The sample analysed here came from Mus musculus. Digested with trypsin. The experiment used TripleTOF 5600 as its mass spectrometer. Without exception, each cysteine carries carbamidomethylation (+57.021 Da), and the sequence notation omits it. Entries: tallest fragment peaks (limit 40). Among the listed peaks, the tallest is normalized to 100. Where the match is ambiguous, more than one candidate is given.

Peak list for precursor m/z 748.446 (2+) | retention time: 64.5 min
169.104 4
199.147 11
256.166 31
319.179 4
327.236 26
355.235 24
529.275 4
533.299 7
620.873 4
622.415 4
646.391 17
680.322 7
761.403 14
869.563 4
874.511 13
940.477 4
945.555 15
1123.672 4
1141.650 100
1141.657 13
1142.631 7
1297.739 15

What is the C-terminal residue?
That is arginine (R).

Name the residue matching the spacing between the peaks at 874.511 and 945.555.
The observed gap, 71.044, agrees with the residue mass of alanine (A), 71.037.

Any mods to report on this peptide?
No.

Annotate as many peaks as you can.
319.18 y3 +SGR, 533.30 y5 +IT, 646.39 y6 +L, 761.40 y7 +D, 874.51 y8 +L, 945.56 y9 +A, 1141.66 y11 +PV, 620.87 y12²⁺ +V, 1297.74 y13 +G, 199.15 b2 +VV, 256.17 b3 +G, 355.24 b4 +V

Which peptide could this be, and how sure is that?
VVGVPVALDLITSGR (firm)

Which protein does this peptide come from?
Peroxisomal bifunctional enzyme (Ehhadh, Q9DBM2), residues 140 to 154.

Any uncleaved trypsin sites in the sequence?
Zero missed sites.

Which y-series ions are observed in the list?
y3, y5, y6, y7, y8, y9, y11, y12 and y13.

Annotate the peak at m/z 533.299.
The annotation at m/z 533.299 is y5, which stands for the last 5 residues (ITSGR), charge 1+.